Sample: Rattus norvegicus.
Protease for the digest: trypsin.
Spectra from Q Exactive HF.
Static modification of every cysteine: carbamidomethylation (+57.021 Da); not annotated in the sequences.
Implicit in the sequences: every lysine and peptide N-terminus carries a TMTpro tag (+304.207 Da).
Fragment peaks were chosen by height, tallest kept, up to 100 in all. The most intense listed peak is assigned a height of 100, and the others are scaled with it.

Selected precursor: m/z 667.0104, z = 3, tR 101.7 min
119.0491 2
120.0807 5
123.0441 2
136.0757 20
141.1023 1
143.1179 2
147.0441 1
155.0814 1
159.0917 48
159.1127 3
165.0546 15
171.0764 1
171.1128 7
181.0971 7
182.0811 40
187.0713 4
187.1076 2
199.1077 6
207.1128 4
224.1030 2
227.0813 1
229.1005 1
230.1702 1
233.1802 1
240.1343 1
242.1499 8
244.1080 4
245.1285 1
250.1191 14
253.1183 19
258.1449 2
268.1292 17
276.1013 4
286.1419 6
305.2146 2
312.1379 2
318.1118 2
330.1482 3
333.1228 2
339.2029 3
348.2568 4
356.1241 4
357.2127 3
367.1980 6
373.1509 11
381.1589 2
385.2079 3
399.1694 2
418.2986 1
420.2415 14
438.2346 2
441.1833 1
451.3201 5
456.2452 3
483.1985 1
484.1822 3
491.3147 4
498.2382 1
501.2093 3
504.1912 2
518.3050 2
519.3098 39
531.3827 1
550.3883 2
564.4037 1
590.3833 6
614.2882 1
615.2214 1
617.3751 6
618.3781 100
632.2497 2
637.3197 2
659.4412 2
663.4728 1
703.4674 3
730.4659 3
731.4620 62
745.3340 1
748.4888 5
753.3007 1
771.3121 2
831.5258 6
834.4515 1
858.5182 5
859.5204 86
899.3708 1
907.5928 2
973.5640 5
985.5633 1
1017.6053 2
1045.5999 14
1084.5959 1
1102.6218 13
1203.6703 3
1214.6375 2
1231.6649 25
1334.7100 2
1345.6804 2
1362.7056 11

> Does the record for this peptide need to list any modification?
No, there is none to report.

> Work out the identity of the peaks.
y1 (182.0811); y2 (253.1183); y6 (637.3197); b1 (420.2415); b2 (519.3098); b3 (618.3781); b4 (731.4620); b5 (859.5204); b6 (1045.5999); b7 (1102.6218); b8 (1231.6649); b9 (1362.7056); b8-NH3 (1214.6375); b9-NH3 (1345.6804); a2 (491.3147); a3 (590.3833); a4 (703.4674); a5 (831.5258); a6 (1017.6053); a8 (1203.6703); a9 (1334.7100); internal VA-CO (143.1179); internal SV-CO (159.1127); internal VA (171.1128); internal PT-H2O (181.0971); internal GE (187.0713); internal SV (187.1076); internal PT (199.1077); internal MP (229.1005); internal SVA-H2O (240.1343); internal LQ (242.1499); internal WG (244.1080); internal SVA (258.1449); internal PTS-H2O (268.1292); internal PTS (286.1419); internal MPT-H2O (312.1379); internal GEM (318.1118); internal MPT (330.1482); internal WGE (373.1509); internal PTSV (385.2079); internal PTSVA (456.2452); internal QWGE (501.2093); internal WGEM (504.1912); Y immonium (136.0757); W immonium (159.0917); cleaved tag (305.2146)

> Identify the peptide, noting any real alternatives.
DVVLQWGEMPTSVAY (0.99)

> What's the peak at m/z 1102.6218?
You are looking at b7 at m/z 1102.6218, which corresponds to the first 7 residues (DVVLQWG), charge 1+.

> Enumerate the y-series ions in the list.
y1, y2 and y6.

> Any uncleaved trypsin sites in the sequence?
None.